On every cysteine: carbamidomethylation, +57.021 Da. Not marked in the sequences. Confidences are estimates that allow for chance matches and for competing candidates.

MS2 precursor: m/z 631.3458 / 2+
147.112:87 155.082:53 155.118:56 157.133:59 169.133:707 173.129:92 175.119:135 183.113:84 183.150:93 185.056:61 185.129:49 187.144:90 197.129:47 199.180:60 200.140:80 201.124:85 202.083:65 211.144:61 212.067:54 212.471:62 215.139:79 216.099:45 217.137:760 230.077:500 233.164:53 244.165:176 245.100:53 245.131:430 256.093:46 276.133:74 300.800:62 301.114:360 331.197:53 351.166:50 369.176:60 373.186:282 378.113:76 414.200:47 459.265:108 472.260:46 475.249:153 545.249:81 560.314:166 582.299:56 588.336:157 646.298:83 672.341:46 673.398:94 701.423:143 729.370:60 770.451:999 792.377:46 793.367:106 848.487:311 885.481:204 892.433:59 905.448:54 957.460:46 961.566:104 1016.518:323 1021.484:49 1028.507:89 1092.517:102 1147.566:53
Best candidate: DNALFLIGSSPK
Reliability: almost certain
Chemical formula: C57H92N14O18
Theoretical neutral mass: 1260.6714 Da
Mass error: +4.5 ppm
Share of listed intensity explained: 24%
Backbone bonds with an ion: 9 of 11
Order taken from the database: D1-N2, G8-S9
Explained peaks:
* 147.112 = y1
* 202.083 = a2
* 212.067 = b2-H2O
* 230.077 = b2
* 244.165 = y2
* 301.114 = b3
* 331.197 = y3
* 414.200 = b4
* 475.249 = y5
* 588.336 = y6
* 701.423 = y7
* 848.487 = y8
* 961.566 = y9

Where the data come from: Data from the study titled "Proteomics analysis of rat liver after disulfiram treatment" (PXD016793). This sample is of Rattus norvegicus origin. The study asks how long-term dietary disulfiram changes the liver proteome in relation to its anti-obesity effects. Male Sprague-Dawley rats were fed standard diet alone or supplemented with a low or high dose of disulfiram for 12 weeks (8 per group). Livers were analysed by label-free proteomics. Experimental condition: strain: Sprague-Dawley; material: liver; treatment: none (standard diet alone); dose: 0 mg/kg body weight; medium: standard diet; time: 12 weeks. Digested with trypsin. The mass spectrometer used was Q Exactive, with HCD as the fragmentation method.